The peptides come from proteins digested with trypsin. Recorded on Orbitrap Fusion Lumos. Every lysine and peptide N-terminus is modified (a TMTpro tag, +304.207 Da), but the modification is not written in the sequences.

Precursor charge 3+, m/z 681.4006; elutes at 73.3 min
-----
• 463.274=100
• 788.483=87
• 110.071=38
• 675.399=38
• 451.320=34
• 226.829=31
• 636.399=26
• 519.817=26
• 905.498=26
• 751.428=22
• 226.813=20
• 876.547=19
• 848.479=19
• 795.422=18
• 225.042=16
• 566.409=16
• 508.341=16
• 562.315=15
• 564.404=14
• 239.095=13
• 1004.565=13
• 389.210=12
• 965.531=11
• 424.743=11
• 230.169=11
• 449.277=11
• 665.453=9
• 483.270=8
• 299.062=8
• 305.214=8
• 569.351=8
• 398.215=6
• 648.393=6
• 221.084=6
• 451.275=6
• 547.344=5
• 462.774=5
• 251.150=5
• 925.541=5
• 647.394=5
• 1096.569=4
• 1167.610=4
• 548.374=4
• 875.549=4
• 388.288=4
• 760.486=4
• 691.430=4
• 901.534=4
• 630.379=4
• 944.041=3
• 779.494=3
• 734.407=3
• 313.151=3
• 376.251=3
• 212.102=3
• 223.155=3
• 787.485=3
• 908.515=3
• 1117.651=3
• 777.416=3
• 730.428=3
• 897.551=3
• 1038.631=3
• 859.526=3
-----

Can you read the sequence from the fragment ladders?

For the precursor at m/z 681.4006 in charge state 3+, the neutral mass is 2041.180 Da.

y ladder, starting at 19.018 for water plus a proton, read from the C-terminus:
y1 451.320: +432.302 = K(+304.21)
y2 508.341: +57.021 = G
y ion 636.399: +128.058 = a gap that fits Q, or A + G (order open)
y ion 751.428: +115.029 = a mass that would fit D
y ion 848.479: +97.051 = P
y ion 905.498: +57.019 = G
y ion 1004.565: +99.067 = V
y ion 1117.651: +113.086 = L/I
Final y -> MH+: 924.54 = an open gap

Stepping through the b ions from the N-terminus, beginning from a proton (1.007):
b1 376.251: +375.244 = A with the terminal +304.21
b ion 562.315: +186.064 = a gap that fits W, or A + D, or E + G (order open)
b ion 675.399: +113.084 = L/I
b ion 788.483: +113.084 = L/I
b ion 925.541: +137.058 = H
b ion 1038.631: +113.090 = L/I

These steps get as far as A[186.064 Da]LLHLVGP[115.029 Da][128.058 Da]GK, leaving the gaps open. Any L could be I.

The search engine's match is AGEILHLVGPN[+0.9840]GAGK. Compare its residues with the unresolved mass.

The gap of 186.064 is GE, calculated 186.064.
The gap of 115.029 is N[+0.9840], calculated 115.027.
The gap of 128.058 is GA, calculated 128.059.
Calculated mass 2041.182 Da; observed 2041.180 Da.

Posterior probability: 0.99
Matched peaks: 110.071 is immonium H, 223.155 is internal-LH-CO, 251.150 is internal-LH, 305.214 is tag ion, 376.251 is b(1)+, 424.743 is y(6)++, 451.320 is y(1)+, 463.274 is b(6)++, 508.341 is y(2)+, 519.817 is b(7)++, 562.315 is b(3)+, 569.351 is b(8)++, 636.399 is y(4)+, 675.399 is b(4)+, 751.428 is y(5)+, 760.486 is a(5)+, 788.483 is b(5)+, 848.479 is y(6)+, 897.551 is a(6)+, 905.498 is y(7)+, 925.541 is b(6)+, 1004.565 is y(8)+, 1038.631 is b(7)+, 1117.651 is y(9)+